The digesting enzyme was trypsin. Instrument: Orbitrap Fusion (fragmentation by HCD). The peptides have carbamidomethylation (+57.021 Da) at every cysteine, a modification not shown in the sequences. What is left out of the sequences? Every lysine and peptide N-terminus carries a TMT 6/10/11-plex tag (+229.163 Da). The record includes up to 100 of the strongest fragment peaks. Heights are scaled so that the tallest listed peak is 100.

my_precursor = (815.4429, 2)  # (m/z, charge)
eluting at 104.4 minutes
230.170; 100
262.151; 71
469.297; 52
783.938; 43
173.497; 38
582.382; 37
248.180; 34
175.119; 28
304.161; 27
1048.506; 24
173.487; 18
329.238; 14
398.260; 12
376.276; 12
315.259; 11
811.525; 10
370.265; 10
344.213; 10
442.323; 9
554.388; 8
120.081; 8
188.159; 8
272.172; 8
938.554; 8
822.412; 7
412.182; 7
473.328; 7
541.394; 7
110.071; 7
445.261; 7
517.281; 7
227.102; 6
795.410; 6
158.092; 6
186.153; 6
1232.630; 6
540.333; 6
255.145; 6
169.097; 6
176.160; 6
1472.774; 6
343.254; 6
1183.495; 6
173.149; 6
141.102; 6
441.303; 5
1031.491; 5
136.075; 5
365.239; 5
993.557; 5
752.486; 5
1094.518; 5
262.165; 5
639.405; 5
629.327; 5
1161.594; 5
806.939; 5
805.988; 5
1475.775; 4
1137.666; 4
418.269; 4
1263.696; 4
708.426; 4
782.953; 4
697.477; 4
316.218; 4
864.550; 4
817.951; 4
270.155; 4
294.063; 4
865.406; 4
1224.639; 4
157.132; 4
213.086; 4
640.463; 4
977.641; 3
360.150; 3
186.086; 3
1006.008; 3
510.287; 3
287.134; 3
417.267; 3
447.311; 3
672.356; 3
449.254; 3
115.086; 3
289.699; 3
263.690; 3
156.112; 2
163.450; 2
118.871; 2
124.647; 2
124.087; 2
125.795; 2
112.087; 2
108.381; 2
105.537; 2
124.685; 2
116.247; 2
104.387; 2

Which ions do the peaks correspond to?
  175.119 y1
  262.151 y2
  822.412 y7
  1048.506 y9
  1161.594 y10
  1232.630 y11
  398.260 b2
  469.297 b3
  582.382 b4
  993.557 b8
  158.092 y1-NH3
  360.150 y3-NH3
  370.265 a2
  441.303 a3
  554.388 a4
  412.182 int. PEGQ
  112.087 immonium R-NH3
  120.081 immonium F
  230.170 intact tag

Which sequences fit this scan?
PAAIPEGQFIDSR, 99%